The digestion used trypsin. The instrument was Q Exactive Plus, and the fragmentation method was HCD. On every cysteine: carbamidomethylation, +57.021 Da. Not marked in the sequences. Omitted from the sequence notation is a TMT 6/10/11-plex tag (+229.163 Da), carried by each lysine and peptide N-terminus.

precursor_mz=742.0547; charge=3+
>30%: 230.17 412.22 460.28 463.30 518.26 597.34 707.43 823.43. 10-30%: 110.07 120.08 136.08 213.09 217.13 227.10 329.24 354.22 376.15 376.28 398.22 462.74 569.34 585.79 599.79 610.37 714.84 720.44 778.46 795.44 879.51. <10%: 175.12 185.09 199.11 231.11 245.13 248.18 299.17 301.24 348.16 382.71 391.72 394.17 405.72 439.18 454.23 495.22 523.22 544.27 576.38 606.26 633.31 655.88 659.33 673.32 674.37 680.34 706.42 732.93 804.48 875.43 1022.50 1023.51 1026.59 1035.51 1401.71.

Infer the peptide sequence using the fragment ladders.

The neutral mass calculated from the precursor m/z 742.0547 and charge 3+ is 2223.142 Da.

y ladder, read from the C-terminal end, beginning with water plus a proton (19.018):
y1 376.28: +357.26 = K(+229.16)
y2 463.30: +87.02 = S
y3 610.37: +147.07 = F
y4 707.43: +97.06 = P
y5 778.46: +71.03 = A
y6 879.51: +101.05 = T
y ion 1401.71: +522.20 = a stretch of undetermined residues
Last y ion to MH+: 822.44 = a stretch of undetermined residues

Here is the b series, read from the N-terminus and starting from a proton (1.007):
b1 329.24: +328.23 = V with the terminal +229.16
b2 460.28: +131.04 = M
b3 597.34: +137.06 = H
b5 823.43: +226.09 = a gap that could be E + P
b7 1035.51: +212.08 = a gap that could be D + P

From b 1035.51, y 879.51 and the neutral mass: 310.14 = a gap that could be F + Y

The steps fix VMH{226.09}{212.08}{310.14}TAPFSK, where a mass stands for residues that they leave open.

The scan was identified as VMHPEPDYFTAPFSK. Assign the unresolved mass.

Gap 226.09 -> PE (226.095)
Gap 212.08 -> PD (212.080)
Gap 310.14 -> YF (310.132)
The peptide's calculated mass is 2223.144 Da.

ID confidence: secure, 99%
Peak annotations:
y4: 707.43
b3: 597.34
b5: 823.43
b5++: 412.22
y2: 463.30
b7++: 518.26
b2: 460.28
cleaved tag: 230.17
internal PD: 213.09
y1: 376.28
y3: 610.37
y5: 778.46
a3: 569.34
imm H: 110.07
internal PDY: 376.15
internal PE: 227.10
b8++: 599.79
y6: 879.51
b10-H2O++: 714.84
imm F: 120.08
imm Y: 136.08
b1: 329.24
a5: 795.44
internal PF-CO: 217.13
y4++: 354.22
internal PE-CO: 199.11
b3++: 299.17
internal PEPD: 439.18
b7: 1035.51
a1: 301.24
internal PDYF: 523.22
internal PF: 245.13
internal PD-CO: 185.09
y10: 1401.71